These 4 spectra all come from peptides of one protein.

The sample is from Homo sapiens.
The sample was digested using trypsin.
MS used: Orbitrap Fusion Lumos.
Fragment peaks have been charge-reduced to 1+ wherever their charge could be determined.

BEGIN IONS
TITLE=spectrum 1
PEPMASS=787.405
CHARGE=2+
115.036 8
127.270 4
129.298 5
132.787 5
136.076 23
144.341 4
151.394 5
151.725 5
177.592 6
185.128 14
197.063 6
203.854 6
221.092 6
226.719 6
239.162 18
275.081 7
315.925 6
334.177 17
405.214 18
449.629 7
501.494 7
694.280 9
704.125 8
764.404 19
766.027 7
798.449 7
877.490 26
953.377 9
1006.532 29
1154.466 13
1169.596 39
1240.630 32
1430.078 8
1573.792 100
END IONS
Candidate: GYIAYELNSLQHR[Label:13C(6)15N(4)], near certain, 99%
Peak identities: 136.076 is Y immonium | 185.128 is y1 | 221.092 is b2 | 334.177 is b3 | 405.214 is b4 | 764.404 is y6 | 877.490 is y7 | 1006.532 is y8 | 1169.596 is y9 | 1240.630 is y10

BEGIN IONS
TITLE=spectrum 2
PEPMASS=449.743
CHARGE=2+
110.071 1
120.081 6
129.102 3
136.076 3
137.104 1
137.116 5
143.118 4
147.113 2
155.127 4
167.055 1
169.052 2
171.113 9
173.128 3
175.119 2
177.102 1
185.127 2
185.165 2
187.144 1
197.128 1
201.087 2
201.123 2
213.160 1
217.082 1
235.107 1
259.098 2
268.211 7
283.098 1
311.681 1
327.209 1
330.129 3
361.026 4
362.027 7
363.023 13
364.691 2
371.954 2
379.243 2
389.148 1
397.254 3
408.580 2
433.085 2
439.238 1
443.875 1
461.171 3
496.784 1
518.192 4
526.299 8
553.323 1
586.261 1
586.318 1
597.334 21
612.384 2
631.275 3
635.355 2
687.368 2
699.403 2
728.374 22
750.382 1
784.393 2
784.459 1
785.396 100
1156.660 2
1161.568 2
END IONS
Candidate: IGMAEEIK[Label:13C(6)15N(2)], near certain, 99%
Peak identities: 137.116 is y1-18 | 143.118 is a2 | 155.127 is y1 | 171.113 is b2 | 201.087 is internal-AE | 268.211 is y2 | 330.129 is internal-AEE | 364.691 is y6^2 | 379.243 is y3-18 | 389.148 is internal-GMAE | 397.254 is y3 | 461.171 is internal-MAEE | 526.299 is y4 | 597.334 is y5 | 631.275 is b6 | 728.374 is y6 | 785.396 is y7

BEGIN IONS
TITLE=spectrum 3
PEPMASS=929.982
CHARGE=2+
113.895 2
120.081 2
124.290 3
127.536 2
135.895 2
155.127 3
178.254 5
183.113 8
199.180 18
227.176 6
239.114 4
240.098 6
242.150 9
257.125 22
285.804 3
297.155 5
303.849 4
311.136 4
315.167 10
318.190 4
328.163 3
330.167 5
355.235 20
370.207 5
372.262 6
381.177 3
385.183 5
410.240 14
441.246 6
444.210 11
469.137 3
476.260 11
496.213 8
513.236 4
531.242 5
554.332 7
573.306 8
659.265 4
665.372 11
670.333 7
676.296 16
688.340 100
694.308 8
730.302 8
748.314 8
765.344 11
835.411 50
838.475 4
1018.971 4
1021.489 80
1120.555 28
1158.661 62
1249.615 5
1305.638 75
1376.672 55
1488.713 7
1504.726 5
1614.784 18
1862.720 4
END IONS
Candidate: IIQQAGQVWFPDSAYK[Label:13C(6)15N(2)], near certain, 99%
Peak identities: 120.081 is F immonium | 155.127 is y1 | 199.180 is a2 | 227.176 is b2 | 242.150 is internal-IQ | 257.125 is internal-QQ | 318.190 is y2 | 328.163 is internal-QQA | 355.235 is b3 | 370.207 is internal-IQQ | 385.183 is internal-QQAG | 441.246 is internal-IQQA | 476.260 is y4 | 554.332 is b5 | 670.333 is y6-18 | 688.340 is y6 | 835.411 is y7 | 838.475 is b8 | 1021.489 is y8 | 1120.555 is y9 | 1305.638 is y11 | 1376.672 is y12 | 1504.726 is y13 | 1614.784 is y14-18

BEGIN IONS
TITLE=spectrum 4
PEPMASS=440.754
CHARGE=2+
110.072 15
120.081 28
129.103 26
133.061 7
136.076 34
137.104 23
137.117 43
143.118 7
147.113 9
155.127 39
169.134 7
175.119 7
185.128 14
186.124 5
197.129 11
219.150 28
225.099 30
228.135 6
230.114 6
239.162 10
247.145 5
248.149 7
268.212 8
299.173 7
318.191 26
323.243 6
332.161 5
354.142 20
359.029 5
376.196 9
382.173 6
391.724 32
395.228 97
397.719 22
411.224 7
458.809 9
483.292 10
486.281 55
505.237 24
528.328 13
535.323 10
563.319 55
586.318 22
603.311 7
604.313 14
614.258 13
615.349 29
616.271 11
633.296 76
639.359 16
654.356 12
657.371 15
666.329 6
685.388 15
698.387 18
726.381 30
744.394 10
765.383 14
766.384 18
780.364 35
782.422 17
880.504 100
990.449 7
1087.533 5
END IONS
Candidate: R[Label:13C(6)15N(4)]IDPAYK[Label:13C(6)15N(2)], very likely, 90%
Peak identities: 136.076 is Y immonium | 137.117 is y1-18 | 155.127 is y1 | 318.191 is y2 | 332.161 is internal-PAY | 395.228 is b3 | 486.281 is y4 | 535.323 is a5 | 563.319 is b5 | 698.387 is a6 | 726.381 is b6 | 880.504 is parent

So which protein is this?
Acetyl-CoA carboxylase 2 (ACACB, O00763).